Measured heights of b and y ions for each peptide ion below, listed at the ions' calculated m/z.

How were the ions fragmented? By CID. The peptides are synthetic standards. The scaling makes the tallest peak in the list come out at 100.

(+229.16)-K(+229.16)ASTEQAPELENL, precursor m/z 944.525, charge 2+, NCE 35
375.1874 1 y3
488.2715 5 y4
552.3267 15 b6 2+
587.4281 24 b1
617.3141 1 y5
636.3716 4 b8 2+
658.4652 9 b2
700.8929 68 b9 2+
714.3668 32 y6
745.4973 6 b3
757.4349 44 b10 2+
785.4039 9 y7
821.9562 100 b11 2+
846.5449 6 b4
878.9777 85 b12 2+
913.4625 69 y8
975.5875 12 b5
1103.6461 25 b6
1143.5529 2 y10
1174.6832 72 b7
1301.6219 2 y12
1400.7786 3 b9
1513.8627 2 b10
1642.9053 1 b11

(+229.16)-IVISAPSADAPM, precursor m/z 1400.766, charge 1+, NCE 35
442.3227 11 b2
555.4067 17 b3
642.4388 23 b4
688.2971 6 y7
713.4759 47 b5
759.3342 2 y8
810.5287 1 b6
897.5607 6 b7
959.4503 1 y10
968.5978 10 b8
1058.5187 1 y11
1083.6248 100 b9
1154.6619 90 b10
1251.7146 4 b11

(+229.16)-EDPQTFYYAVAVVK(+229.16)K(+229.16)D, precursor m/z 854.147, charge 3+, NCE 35
359.2128 6 b1
424.7839 1 y3 2+
474.2397 48 b2
491.3027 8 y2
523.8524 5 y5 2+
559.3709 6 y6 2+
571.2925 2 b3
608.9051 6 y7 2+
644.4236 7 y8 2+
699.3511 9 b4
725.9553 10 y9 2+
800.3987 17 b5
881.0212 5 y11 2+
931.5450 7 y12 2+
947.6290 34 y4
995.5743 3 y13 2+
1035.5692 22 b14 2+
1044.1007 100 y14 2+
1046.6974 14 y5
1101.6141 6 y15 2+
1110.5305 13 b7
1117.7345 22 y6
1216.8030 8 y7
1273.5939 4 b8
1287.8401 6 y8
1344.6310 4 b9
1443.6993 2 b10
1450.9033 3 y9
1514.7365 3 b11
1613.8049 2 b12
1712.8733 1 b13

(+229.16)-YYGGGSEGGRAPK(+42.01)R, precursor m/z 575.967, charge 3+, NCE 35
175.1190 8 y1
221.6423 2 y3 2+
257.1608 2 y4 2+
335.2114 3 y5 2+
345.2245 3 y2
363.7221 1 y6 2+
392.2328 100 y7 2+
393.2336 26 b1
442.2773 30 y3
456.7541 5 y8 2+
500.2701 3 y9 2+
513.3143 36 y4
528.7809 7 y10 2+
556.2969 26 b2
557.2916 15 y11 2+
585.8024 20 y12 2+
607.2936 32 b10 2+
613.3184 12 b3
642.8121 13 b11 2+
667.3340 49 y13 2+
669.4155 2 y5
670.3398 10 b4
691.3386 6 b12 2+
726.4370 3 y6
727.3613 22 b5
776.3913 68 b13 2+
783.4584 3 y7
814.3933 18 b6
943.4359 32 b7
1000.4573 2 b8
1056.5544 1 y10
1057.4788 2 b9

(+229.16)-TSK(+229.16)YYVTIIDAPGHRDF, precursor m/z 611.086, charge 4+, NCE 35
287.6403 3 y4 2+
343.1700 2 y9 3+
364.6774 31 y6 2+
400.1959 28 y7 2+
414.5473 1 y11 3+
437.2143 3 y3
457.7094 5 y8 2+
469.7892 8 b4 2+
501.9245 1 y13 3+
514.2514 22 y9 2+
551.3209 15 b5 2+
556.2790 18 y14 3+
574.2732 21 y4
600.8551 20 b6 2+
621.3173 2 y11 2+
631.2947 15 y5
651.3789 48 b7 2+
669.0435 2 b14 3+
670.8515 1 y12 2+
675.3649 2 y15 3+
704.3756 2 y16 3+
707.9210 33 b8 2+
721.0772 8 b15 3+
728.3475 58 y6
752.3832 2 y13 2+
759.4195 11 b16 3+
764.4630 14 b9 2+
775.5078 2 b3
799.3846 10 y7
821.9764 100 b10 2+
833.9149 2 y14 2+
857.4950 35 b11 2+
914.4115 16 y8
1027.4956 4 y9